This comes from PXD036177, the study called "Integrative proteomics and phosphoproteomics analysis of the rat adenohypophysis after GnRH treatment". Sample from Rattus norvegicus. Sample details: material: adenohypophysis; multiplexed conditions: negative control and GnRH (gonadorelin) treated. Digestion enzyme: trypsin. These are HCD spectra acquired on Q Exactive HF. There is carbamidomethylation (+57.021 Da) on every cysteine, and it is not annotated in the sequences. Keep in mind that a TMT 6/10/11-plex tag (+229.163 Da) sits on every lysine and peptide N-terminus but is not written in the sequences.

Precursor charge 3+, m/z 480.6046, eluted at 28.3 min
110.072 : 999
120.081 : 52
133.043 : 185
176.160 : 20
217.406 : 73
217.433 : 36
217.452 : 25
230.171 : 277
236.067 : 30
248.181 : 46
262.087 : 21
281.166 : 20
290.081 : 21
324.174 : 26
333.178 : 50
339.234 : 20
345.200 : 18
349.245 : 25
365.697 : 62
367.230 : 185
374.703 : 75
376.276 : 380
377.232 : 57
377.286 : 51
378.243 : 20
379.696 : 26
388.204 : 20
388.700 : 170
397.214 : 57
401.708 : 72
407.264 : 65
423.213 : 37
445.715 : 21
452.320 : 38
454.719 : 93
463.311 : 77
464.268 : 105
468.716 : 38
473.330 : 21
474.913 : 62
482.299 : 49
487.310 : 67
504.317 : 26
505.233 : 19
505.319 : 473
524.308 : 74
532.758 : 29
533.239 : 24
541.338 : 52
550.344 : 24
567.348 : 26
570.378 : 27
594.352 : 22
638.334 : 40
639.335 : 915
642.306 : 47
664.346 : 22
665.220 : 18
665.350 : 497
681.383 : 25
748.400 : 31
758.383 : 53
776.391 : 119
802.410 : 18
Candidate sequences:
1. AYPPTSMSK (prob. 90%)
PTMs: only the fixed ones
Monoisotopic mass: 1438.7896 Da
Error: +1.7 ppm
Matched intensity: 14%
Cleavages seen: 5 of 8
Stretches of unproven order: A1-Y2, P3-T5
Peak labels: 230.171 -> tag ion, 376.276 -> y1, 463.311 -> y2, 464.268 -> b2, 594.352 -> y3, 664.346 -> y4-NH3, 681.383 -> y4
Probable second peptide in the scan: FFDHCEK (3+), giving 505.319 -> y2, 524.308 -> b2, 639.335 -> b3, 665.350 -> y3, 776.391 -> b4, 802.410 -> y4